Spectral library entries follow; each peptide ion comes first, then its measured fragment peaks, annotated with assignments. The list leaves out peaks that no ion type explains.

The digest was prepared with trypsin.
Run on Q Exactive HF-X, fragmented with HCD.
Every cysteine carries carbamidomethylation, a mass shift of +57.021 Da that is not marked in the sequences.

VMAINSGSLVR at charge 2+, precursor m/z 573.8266
104.055	9	imm M
157.136	21	int(AI-CO)
175.121	19	y1
185.131	8	int(AI)
203.124	86	a2
231.119	70	b2
300.197	6	int(SLV)
302.158	57	b3
531.332	20	y5
618.365	29	y6
715.384	9	y7-NH3
732.410	100	y7
845.495	41	y8
899.510	7	y9-NH3
916.533	94	y9
1047.576	11	y10
Conf.: 99%

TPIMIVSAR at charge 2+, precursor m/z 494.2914
159.079	7	int(SA)
171.115	100	a2
175.121	10	y1
183.152	26	int(PI-CO)
199.110	51	b2
211.147	17	int(PI)
312.196	13	b3
333.193	8	y3
342.189	7	int(PIM)
432.263	24	y4
443.239	6	b4
443.769	17	y8^2+
545.348	41	y5
676.390	78	y6
789.476	37	y7
Conf.: 99%

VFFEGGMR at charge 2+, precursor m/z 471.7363
104.055	3	imm M
120.083	100	imm F
158.094	3	y1-NH3
175.122	12	y1
219.152	76	a2
247.147	26	b2
249.127	7	int(FE-CO)
267.153	9	int(FF-CO)
277.122	5	int(FE)
295.148	4	int(FF)
363.186	3	y3
403.181	5	y4-NH3
420.208	41	y4
531.239	4	y5-H2O
549.252	35	y5
679.298	4	y6-NH3
696.323	99	y6
843.391	22	y7
Conf.: 99%

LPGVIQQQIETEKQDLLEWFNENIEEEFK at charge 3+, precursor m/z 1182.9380
129.104	53	y1-H2O
147.115	31	y1
159.094	100	imm W
254.153	48	int(PGV)
294.185	41	y2
339.243	77	a4
367.238	87	b4
480.324	53	b5
552.272	31	y4
681.314	43	y5
736.447	26	b7
854.458	54	b15^2+
864.513	39	b8
908.449	28	y7
1106.633	34	b10
1151.534	55	y9
1298.605	65	y10
1336.727	27	b12
1484.691	61	y11
1613.738	46	y12
Conf.: 99%